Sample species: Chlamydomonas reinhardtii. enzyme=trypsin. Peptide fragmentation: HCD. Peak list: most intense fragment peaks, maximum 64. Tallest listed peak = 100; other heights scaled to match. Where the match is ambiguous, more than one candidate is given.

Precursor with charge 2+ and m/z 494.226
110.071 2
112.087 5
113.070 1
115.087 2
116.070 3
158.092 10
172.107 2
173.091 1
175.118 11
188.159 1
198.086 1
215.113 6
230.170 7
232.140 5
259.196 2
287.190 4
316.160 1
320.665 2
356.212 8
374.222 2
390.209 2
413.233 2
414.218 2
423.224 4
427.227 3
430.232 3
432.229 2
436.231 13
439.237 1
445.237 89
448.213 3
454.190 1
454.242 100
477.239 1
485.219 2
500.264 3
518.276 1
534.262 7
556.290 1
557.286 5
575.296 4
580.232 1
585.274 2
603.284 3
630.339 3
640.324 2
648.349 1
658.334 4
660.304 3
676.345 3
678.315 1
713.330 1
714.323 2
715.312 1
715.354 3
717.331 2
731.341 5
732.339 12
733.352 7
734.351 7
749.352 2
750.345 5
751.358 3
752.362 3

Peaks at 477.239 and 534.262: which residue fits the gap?
The gap comes to 57.023. The residue that fits is glycine (G), residue mass 57.021.

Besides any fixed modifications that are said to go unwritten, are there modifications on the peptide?
Yes. Modification entry: a TMT 6/10/11-plex tag on the N-terminus and phosphorylation on S2.

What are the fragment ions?
175.118 = y1 | 232.140 = y2 | 390.209 = y4 | 477.239 = y5 | 534.262 = y6 | 287.190 = b1 | 454.190 = b2 | 158.092 = y1-NH3 | 215.113 = y2-NH3 | 316.160 = y3-NH3 | 603.284 = y7-H3PO4 | 356.212 = b2-H3PO4 | 413.233 = b3-H3PO4 | 500.264 = b4-H3PO4 | 580.232 = b4-H2O | 557.286 = b5-H3PO4 | 658.334 = b6-H3PO4 | 715.354 = b7-H3PO4 | 259.196 = a1 | 445.237 = prec-H3PO4++ | 485.219 = prec-H2O++ | 112.087 = imm(R-NH3) | 230.170 = tag ion

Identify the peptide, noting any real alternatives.
(+229.16)-GS(+79.97)GSGTGR
How sure: 99%

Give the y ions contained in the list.
y1, y2, y4, y5 and y6.

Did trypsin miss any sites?
Zero.